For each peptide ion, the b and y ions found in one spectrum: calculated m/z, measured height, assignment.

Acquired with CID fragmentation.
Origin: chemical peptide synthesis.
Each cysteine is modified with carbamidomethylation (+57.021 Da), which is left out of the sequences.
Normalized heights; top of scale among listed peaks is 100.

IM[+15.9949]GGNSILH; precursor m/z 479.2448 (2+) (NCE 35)
156.077	11	y1
261.127	16	b2
269.161	5	y2
318.148	3	b3
349.185	2	y7++
375.170	1	b4
422.703	32	y8++
469.277	7	y4
489.213	2	b5
576.245	1	b6
583.320	3	y5
640.341	4	y6
689.329	2	b7
697.363	100	y7
802.413	4	b8
844.398	7	y8

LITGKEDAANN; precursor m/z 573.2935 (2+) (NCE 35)
227.175	26	b2
247.104	10	y2
318.141	7	y3
321.695	1	b6++
328.223	5	b3
379.208	3	b7++
385.245	2	b4
389.178	5	y4
409.686	1	y8++
414.727	2	b8++
450.245	7	b9++
460.209	31	y9++
504.205	4	y5
507.267	28	b10++
513.340	5	b5
516.751	4	y10++
633.247	3	y6
642.382	3	b6
757.409	7	b7
761.342	3	y7
818.364	13	y8
828.446	16	b8
899.483	28	b9
919.412	100	y9
1013.526	19	b10

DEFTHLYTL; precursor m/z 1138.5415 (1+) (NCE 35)
396.213	2	y3
630.252	21	b5
646.356	7	y5
743.336	85	b6
747.404	6	y6
894.472	6	y7
906.399	100	b7
1007.447	44	b8
1023.515	7	y8

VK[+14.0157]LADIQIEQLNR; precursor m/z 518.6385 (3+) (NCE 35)
175.119	7	y1
213.657	2	b4++
242.186	12	b2
265.656	6	y4++
271.171	2	b5++
289.162	44	y2
327.713	12	b6++
330.177	15	y5++
355.270	7	b3
386.719	62	y6++
391.742	80	b7++
402.246	42	y3
426.307	15	b4
448.284	66	b8++
450.749	20	y7++
507.291	96	y8++
512.805	100	b9++
530.305	51	y4
541.334	27	b5
564.804	5	y9++
576.835	71	b10++
600.323	5	y10++
633.377	58	b11++
654.419	24	b6
656.865	13	y11++
659.347	81	y5
690.398	19	b12++
727.920	3	y12++
772.431	54	y6
782.477	58	b7
895.561	16	b8
900.490	2	y7
1024.604	5	b9
1152.662	1	b10

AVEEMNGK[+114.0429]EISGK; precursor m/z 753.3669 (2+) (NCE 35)
291.166	57	y3
300.155	8	b3
404.250	31	y4
416.730	1	y7++
429.198	24	b4
473.751	5	y8++
533.293	42	y5
539.271	6	y9++
551.745	2	b9++
560.238	16	b5
603.793	17	y10++
608.287	1	b10++
651.803	8	b11++
668.314	100	y11++
674.281	17	b6
680.314	5	b12++
717.848	20	y12++
731.303	21	b7
775.431	15	y6
832.452	70	y7
946.495	91	y8
973.441	22	b8
1077.536	61	y9
1102.483	19	b9
1206.578	26	y10
1215.567	54	b10
1302.599	24	b11
1335.621	17	y11
1359.621	5	b12

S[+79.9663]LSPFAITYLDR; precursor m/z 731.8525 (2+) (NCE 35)
281.090	13	b2
290.146	2	y2
368.122	17	b3
403.230	5	y3
548.295	22	y9++
566.293	11	y4
591.811	16	y10++
612.243	3	b5
667.341	46	y5
683.280	100	b6
780.425	14	y6
796.364	9	b7
851.462	8	y7
897.412	1	b8
998.531	1	y8
1060.475	1	b9
1095.583	61	y9
1182.615	3	y10
1288.586	1	b11

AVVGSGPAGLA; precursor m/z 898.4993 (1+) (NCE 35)
428.250	11	y5
471.256	2	b6
485.272	12	y6
568.309	2	b7
572.304	7	y7
629.325	35	y8
639.346	20	b8
696.367	16	b9
728.394	36	y9
809.452	100	b10
827.462	9	y10

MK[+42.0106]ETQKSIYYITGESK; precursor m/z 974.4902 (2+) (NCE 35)
302.153	15	b2
363.187	3	y3
420.209	18	y4
431.196	27	b3
521.257	62	y5
532.244	12	b4
576.292	1	b9++
580.795	1	y10++
634.341	33	y6
644.843	2	y11++
657.824	6	b10++
660.302	22	b5
708.872	1	y12++
714.366	5	b11++
759.396	5	y13++
764.889	5	b12++
788.397	12	b6
793.400	3	b13++
797.404	53	y7
823.917	28	y14++
857.921	7	b14++
875.429	19	b7
901.438	4	b15++
908.970	29	y15++
960.467	69	y8
988.513	14	b8
1073.551	27	y9
1151.577	26	b9
1160.583	100	y10
1288.678	56	y11
1314.640	21	b10
1416.737	17	y12
1427.724	36	b11
1517.785	30	y13
1528.772	12	b12
1585.793	3	b13
1646.827	20	y14
1714.836	22	b14
1801.868	2	b15

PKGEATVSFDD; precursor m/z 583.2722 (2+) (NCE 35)
226.155	6	b2
249.072	23	y2
283.176	2	b3
385.706	3	b8++
396.140	10	y3
412.219	6	b4
459.240	5	b9++
483.256	36	b5
516.753	100	b10++
534.746	5	y10++
683.372	74	b7
754.325	7	y7
770.404	23	b8
917.473	28	b9
940.389	4	y9
1032.500	4	b10
1068.484	2	y10